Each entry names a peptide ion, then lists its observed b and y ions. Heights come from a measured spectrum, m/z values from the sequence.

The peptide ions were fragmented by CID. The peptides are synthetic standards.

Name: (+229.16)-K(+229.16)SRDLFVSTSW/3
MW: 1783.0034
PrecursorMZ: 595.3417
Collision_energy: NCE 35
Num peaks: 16
205.097 18 y1
292.129 28 y2
337.734 1 b2 2+
393.177 4 y3
415.784 2 b3 2+
473.298 39 b4 2+
480.209 3 y4
529.840 9 b5 2+
587.428 1 b1
603.374 16 b6 2+
652.908 63 b7 2+
696.424 45 b8 2+
726.346 2 y6
746.948 92 b9 2+
790.464 100 b10 2+
839.430 6 y7

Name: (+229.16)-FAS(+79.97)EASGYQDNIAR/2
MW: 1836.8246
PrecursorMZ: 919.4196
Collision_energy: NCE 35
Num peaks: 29
359.240 3 y3
377.239 18 b1
448.276 6 b2
473.283 46 y4
512.246 1 y9 2+
547.765 3 y10 2+
588.310 22 y5
612.286 2 y11 2+
615.274 4 b3
695.785 5 y12 2+
716.369 10 y6
731.304 49 y13 2+
744.317 6 b4
815.354 28 b5
879.432 100 y7
902.386 42 b6
936.453 14 y8
959.407 4 b7
1023.485 13 y9
1094.522 14 y10
1122.471 7 b8
1223.565 17 y11
1250.529 16 b9
1365.556 15 b10
1390.563 2 y12
1461.601 8 y13
1479.599 3 b11
1592.683 3 b12
1663.720 5 b13

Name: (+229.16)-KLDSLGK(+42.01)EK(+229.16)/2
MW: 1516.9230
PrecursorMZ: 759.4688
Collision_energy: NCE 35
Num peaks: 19
358.265 2 b1
376.276 55 y1
466.784 1 y6 2+
471.349 13 b2
505.318 25 y2
524.298 2 y7 2+
571.835 8 b8 2+
586.376 100 b3
673.408 16 b4
675.424 12 y3
732.445 31 y4
786.492 12 b5
843.514 4 b6
845.529 8 y5
932.561 96 y6
1013.619 15 b7
1047.588 18 y7
1142.662 30 b8
1160.672 12 y8

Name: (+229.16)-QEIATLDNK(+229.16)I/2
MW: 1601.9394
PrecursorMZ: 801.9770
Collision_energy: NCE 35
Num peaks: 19
358.229 16 b1
487.271 43 b2
489.360 8 y2
558.845 2 y8 2+
600.355 34 b3
603.403 100 y3
623.366 2 y9 2+
671.393 42 b4
718.430 23 y4
736.430 72 b9 2+
772.440 23 b5
831.514 13 y5
885.524 10 b6
932.561 23 y6
1000.551 85 b7
1003.599 38 y7
1114.594 7 b8
1116.683 30 y8
1245.725 18 y9

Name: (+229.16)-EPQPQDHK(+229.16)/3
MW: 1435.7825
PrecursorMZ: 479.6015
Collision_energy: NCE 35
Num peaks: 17
257.171 25 y2 2+
314.684 12 y3 2+
359.213 24 b1
376.276 36 y1
378.714 3 y4 2+
427.240 90 y5 2+
456.266 6 b2
513.335 38 y2
531.264 20 b7 2+
539.796 27 y7 2+
584.324 100 b3
628.362 31 y3
681.377 1 b4
756.420 4 y4
809.435 7 b5
853.473 7 y5
924.462 16 b6

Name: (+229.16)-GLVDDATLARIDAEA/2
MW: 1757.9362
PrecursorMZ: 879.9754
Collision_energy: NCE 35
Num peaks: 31
287.192 3 b1
400.276 6 b2
429.738 2 y8 2+
499.344 6 b3
515.780 4 y10 2+
518.246 1 y5
573.293 2 y11 2+
614.371 27 b4
621.356 26 b10 2+
630.807 3 y12 2+
674.347 4 y6
677.898 5 b11 2+
680.341 3 y13 2+
729.398 44 b5
735.412 78 b12 2+
736.883 6 y14 2+
745.384 6 y7
770.930 11 b13 2+
800.435 23 b6
835.452 100 b14 2+
858.468 22 y8
901.483 5 b7
959.516 6 y9
1014.567 5 b8
1030.553 32 y10
1085.604 4 b9
1145.580 20 y11
1241.705 2 b10
1260.607 6 y12
1359.675 4 y13
1472.759 1 y14

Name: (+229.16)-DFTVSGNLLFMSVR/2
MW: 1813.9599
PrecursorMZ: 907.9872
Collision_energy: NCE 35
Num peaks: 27
274.187 2 y2
345.197 45 b1
361.219 7 y3
490.273 7 y8 2+
492.266 34 b2
562.300 5 y10 2+
593.313 57 b3
639.328 20 y5
662.358 7 y12 2+
692.382 55 b4
735.892 7 y13 2+
752.412 18 y6
779.414 36 b5
836.435 14 b6
865.496 36 y7
950.478 27 b7
979.539 9 y8
1036.561 43 y9
1063.562 32 b8
1123.593 100 y10
1176.646 43 b9
1222.661 52 y11
1323.715 70 b10
1454.755 16 b11
1470.777 48 y13
1541.787 9 b12
1640.856 16 b13

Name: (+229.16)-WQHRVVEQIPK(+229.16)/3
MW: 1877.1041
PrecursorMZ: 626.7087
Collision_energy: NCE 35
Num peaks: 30
188.642 1 y1 2+
237.168 4 y2 2+
341.187 1 b3 2+
376.276 13 y1
416.250 6 b1
419.238 9 b4 2+
468.772 5 b5 2+
473.328 100 y2
518.306 8 b6 2+
521.329 1 y7 2+
544.308 8 b2
582.827 56 b7 2+
586.413 10 y3
599.379 10 y8 2+
646.857 72 b8 2+
667.909 11 y9 2+
681.367 6 b3
703.399 51 b9 2+
714.471 12 y4
731.938 17 y10 2+
751.925 4 b10 2+
837.468 1 b4
843.514 7 y5
936.537 1 b5
942.582 3 y6
1035.605 1 b6
1041.651 3 y7
1164.648 3 b7
1292.706 3 b8
1405.790 8 b9